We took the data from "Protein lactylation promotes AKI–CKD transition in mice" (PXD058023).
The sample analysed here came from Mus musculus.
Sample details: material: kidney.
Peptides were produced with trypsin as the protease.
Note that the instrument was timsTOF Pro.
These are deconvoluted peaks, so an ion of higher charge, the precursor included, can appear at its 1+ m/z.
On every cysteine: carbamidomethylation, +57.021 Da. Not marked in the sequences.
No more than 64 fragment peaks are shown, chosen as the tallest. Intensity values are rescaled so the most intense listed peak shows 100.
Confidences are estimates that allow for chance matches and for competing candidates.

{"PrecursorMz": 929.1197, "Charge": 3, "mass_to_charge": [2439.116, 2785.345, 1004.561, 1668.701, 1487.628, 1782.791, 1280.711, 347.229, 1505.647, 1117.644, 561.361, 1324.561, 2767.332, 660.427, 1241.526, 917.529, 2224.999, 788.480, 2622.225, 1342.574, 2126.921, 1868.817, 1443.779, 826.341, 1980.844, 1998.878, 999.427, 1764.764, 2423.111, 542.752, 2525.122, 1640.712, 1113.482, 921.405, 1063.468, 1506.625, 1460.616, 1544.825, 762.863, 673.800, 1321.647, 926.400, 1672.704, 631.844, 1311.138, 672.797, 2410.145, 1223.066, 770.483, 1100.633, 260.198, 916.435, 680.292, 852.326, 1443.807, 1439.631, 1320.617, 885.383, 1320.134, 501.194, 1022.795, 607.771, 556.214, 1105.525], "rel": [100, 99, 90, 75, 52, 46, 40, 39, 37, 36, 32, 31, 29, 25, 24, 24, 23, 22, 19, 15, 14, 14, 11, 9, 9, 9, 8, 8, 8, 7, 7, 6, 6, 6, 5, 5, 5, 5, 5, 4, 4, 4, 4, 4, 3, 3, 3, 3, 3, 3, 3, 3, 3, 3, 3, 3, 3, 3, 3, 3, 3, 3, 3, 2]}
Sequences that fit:
  NDPHLCDFIETYYLSEQVK(hib)SIK (prob. 90%)
Modified residues: hydroxyisobutyrylation on K19; Monoisotopic mass: 2784.3316 Da; Mass error: +2.0 ppm; Matched intensity: 81%; Backbone bonds with an ion: 13 of 21; From protein: Ferritin heavy chain (Fth1, P09528); Position in protein: 126-147; Organism: Mus musculus; Stretches of unproven order: N1-D7, F8-E10
Explained peaks: 260.198 y2+ | 347.229 y3+ | 561.361 y4+ | 631.844 y10-H2O++ | 660.427 y5+ | 770.483 y6-H2O+ | 788.480 y6+ | 826.341 b13-NH3++ | 852.326 b7+ | 917.529 y7+ | 926.400 b15-NH3++ | 999.427 b16++ | 1004.561 y8+ | 1063.468 b17++ | 1100.633 y9-NH3+ | 1117.644 y9+ | 1241.526 b10+ | 1280.711 y10+ | 1320.134 b21++ | 1324.561 b11-H2O+ | 1342.574 b11+ | 1443.779 y11+ | 1487.628 b12-H2O+ | 1505.647 b12+ | 1544.825 y12+ | 1640.712 a13+ | 1668.701 b13+ | 1764.764 b14-NH3+ | 1868.817 b15+ | 1980.844 b16-NH3+ | 2224.999 b18+ | 2439.116 b19+ | 2622.225 b21-NH3+ | 2785.345 p+